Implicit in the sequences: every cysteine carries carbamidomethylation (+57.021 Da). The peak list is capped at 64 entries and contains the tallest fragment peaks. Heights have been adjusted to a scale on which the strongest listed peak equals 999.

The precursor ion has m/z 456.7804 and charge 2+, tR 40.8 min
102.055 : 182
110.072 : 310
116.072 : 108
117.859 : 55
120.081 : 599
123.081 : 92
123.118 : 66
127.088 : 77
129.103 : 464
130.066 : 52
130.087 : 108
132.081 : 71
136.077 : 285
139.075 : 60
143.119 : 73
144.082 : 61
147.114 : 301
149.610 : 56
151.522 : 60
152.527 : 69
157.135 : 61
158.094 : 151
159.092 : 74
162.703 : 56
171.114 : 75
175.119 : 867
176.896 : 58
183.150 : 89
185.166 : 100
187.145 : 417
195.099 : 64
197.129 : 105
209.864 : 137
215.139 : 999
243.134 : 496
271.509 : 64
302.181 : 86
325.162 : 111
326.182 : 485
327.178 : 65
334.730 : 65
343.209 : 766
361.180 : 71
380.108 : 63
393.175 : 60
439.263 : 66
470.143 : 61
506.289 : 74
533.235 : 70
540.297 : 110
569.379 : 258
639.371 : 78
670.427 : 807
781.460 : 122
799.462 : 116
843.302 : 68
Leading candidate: LETLIPAR, 0.99
PTMs: none | Formula: C41H73N11O12 | Theoretical neutral mass: 911.5440 Da | Cleavages seen: 5 of 7 | From protein: HAD family hydrolase (PTTT1_LOCUS26798, A0A8J9TE92) | Protein positions: 102-109 | Taxon: Phaeodactylum tricornutum | Neutral mass: 911.546 Da
Peak identities:
102.055 : 182 "imm E"
110.072 : 310 "?"
116.072 : 108 "?"
117.859 : 55 "?"
120.081 : 599 "?"
123.081 : 92 "?"
123.118 : 66 "?"
127.088 : 77 "?"
129.103 : 464 "?"
130.066 : 52 "?"
130.087 : 108 "?"
132.081 : 71 "?"
136.077 : 285 "?"
139.075 : 60 "?"
143.119 : 73 "?"
144.082 : 61 "?"
147.114 : 301 "?"
149.610 : 56 "?"
151.522 : 60 "?"
152.527 : 69 "?"
157.135 : 61 "?"
158.094 : 151 "y(1)-NH3"
159.092 : 74 "?"
162.703 : 56 "?"
171.114 : 75 "?"
175.119 : 867 "y(1)"
176.896 : 58 "?"
183.150 : 89 "?"
185.166 : 100 "?"
187.145 : 417 "?"
195.099 : 64 "?"
197.129 : 105 "?"
209.864 : 137 "?"
215.139 : 999 "a(2)"
243.134 : 496 "b(2)"
271.509 : 64 "?"
302.181 : 86 "?"
325.162 : 111 "?"
326.182 : 485 "y(3)-NH3"
327.178 : 65 "?"
334.730 : 65 "?"
343.209 : 766 "y(3)"
361.180 : 71 "?"
380.108 : 63 "?"
393.175 : 60 "?"
439.263 : 66 "?"
470.143 : 61 "?"
506.289 : 74 "?"
533.235 : 70 "?"
540.297 : 110 "?"
569.379 : 258 "y(5)"
639.371 : 78 "?"
670.427 : 807 "y(6)"
781.460 : 122 "y(7)-H2O"
799.462 : 116 "y(7)"
843.302 : 68 "?"

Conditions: The sample analysed here came from Phaeodactylum tricornutum. Recorded for this sample: strain: Pt1 CCMP2561; material: cells; time: 7 days. Proteolytic enzyme: trypsin. Spectra were recorded on Q Exactive HF using HCD fragmentation.